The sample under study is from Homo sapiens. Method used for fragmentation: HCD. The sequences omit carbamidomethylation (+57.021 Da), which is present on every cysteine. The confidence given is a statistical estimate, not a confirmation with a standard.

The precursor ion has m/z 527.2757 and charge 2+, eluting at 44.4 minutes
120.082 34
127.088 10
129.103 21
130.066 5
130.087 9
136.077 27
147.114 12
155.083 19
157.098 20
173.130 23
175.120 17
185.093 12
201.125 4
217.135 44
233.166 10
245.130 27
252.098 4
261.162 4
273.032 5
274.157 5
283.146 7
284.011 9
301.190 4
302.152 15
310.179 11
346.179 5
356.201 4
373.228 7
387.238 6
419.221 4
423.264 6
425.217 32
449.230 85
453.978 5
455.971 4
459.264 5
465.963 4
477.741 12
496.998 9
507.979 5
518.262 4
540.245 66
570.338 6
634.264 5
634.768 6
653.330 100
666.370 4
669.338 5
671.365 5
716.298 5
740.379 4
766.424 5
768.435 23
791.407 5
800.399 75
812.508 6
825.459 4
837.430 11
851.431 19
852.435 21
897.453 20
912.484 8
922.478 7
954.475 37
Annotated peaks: 175.120 y1; 425.217 y3; 540.245 y4; 653.330 y5; 800.399 y6; 897.453 y7; 449.230 y7 2+; 954.475 y8; 477.741 y8 2+; 157.098 b2; 129.103 a2; 127.088 internal GP-CO; 155.083 internal GP; 217.135 internal PF-CO; 233.166 internal FI-CO; 245.130 internal PF; 261.162 internal FI; 302.152 internal GPF; 120.082 immonium F; 136.077 immonium Y
Shortlist:
* VGPFIDSYR: 0.99
Mods: none; Explained intensity: 67%; Protein's organism: Homo sapiens; Residues whose order the peaks leave open: S7-Y8